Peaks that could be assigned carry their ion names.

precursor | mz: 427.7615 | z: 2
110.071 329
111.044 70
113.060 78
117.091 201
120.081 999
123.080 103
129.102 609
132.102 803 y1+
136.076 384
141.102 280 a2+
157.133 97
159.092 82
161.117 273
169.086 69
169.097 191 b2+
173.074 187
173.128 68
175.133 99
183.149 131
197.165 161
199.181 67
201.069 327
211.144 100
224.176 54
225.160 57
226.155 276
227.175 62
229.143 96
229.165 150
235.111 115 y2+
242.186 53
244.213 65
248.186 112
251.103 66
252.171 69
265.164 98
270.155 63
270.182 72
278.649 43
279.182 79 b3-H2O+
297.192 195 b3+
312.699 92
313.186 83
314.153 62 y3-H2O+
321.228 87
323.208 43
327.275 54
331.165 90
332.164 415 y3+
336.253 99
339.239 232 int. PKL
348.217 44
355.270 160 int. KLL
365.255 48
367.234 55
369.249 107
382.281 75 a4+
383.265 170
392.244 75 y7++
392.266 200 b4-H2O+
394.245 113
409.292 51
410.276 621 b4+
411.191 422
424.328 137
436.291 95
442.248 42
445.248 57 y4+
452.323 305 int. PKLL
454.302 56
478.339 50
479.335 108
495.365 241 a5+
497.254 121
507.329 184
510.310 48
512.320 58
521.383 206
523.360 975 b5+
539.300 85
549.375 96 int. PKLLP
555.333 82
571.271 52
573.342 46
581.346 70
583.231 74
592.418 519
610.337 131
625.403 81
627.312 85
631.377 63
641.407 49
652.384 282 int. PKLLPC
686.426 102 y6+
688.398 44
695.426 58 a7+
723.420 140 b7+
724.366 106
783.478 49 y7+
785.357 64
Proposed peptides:
- APKLLPCL (99%)
Modified residues: none | Molecular formula: C40H71N9O9S | Explained intensity: 37% | Backbone bonds with an ion: 7 of 7 | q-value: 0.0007 | Source protein: Transcription intermediary factor 1-alpha (TRIM24, O15164) | Location: 67-74 | Species: Homo sapiens | Precursor neutral mass: 853.508 Da | Order not fixed by the main ion series: none

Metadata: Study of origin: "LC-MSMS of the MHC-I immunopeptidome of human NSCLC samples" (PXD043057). The origin of the sample is Homo sapiens. Conditions of this sample: material: lung tumor tissue; clinical group: non-small cell lung carcinoma; extract: MHC class I immunoprecipitation (W6/32), eluted peptides. Which protease was used? None; the peptides were measured undigested. Acquisition instrument: orbitrap.